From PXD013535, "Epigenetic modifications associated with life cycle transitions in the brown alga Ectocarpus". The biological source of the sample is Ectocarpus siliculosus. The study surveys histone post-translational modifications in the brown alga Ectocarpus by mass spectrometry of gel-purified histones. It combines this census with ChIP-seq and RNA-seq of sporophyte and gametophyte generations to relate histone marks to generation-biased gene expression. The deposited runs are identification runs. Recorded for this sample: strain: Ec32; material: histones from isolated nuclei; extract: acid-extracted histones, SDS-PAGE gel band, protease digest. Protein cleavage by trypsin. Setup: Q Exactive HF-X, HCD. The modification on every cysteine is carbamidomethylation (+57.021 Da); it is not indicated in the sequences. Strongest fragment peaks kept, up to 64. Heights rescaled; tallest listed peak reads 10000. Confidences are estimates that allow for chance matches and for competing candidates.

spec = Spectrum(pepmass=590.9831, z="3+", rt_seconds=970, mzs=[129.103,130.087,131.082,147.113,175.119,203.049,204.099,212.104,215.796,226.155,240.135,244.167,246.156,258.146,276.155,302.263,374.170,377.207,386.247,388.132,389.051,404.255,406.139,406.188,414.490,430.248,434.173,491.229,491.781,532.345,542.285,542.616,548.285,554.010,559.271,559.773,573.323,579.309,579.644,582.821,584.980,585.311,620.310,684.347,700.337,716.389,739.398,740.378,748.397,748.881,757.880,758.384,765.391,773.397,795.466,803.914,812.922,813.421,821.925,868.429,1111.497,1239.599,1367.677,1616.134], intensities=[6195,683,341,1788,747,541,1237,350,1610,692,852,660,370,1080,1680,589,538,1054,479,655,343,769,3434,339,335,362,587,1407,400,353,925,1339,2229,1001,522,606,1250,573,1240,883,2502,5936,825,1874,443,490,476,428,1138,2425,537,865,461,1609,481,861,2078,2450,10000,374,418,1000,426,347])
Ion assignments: 147.113 y1 +K | 276.155 y2 +E | 404.255 y3 +K | 532.345 y4 +K | 716.389 y11^2 | 773.397 y12^2 +N | 821.925 y13^2 +P | 548.285 y13^3 | 226.155 b2 +KP | 1239.599 b10 | 620.310 b10^2 | 1367.677 b11 +K | 684.347 b11^2 | 748.397 b12^2 +K | 812.922 b13^2 +E | 129.103 y1-H2O | 130.087 y1-NH3 | 258.146 y2-H2O | 386.247 y3-H2O | 813.421 y13-NH3^2 | 739.398 b12-H2O^2 | 803.914 b13-H2O^2 | 584.980 precursor-H2O^3 | 585.311 precursor-NH3^3 | 212.104 internal PN
Sequence: KPNIEREENEKKEK 99%
Chemical formula: C74H127N23O27
Matched intensity: 60%
Neutral mass: 1769.927 Da
Residues the ladder does not order: I4-E10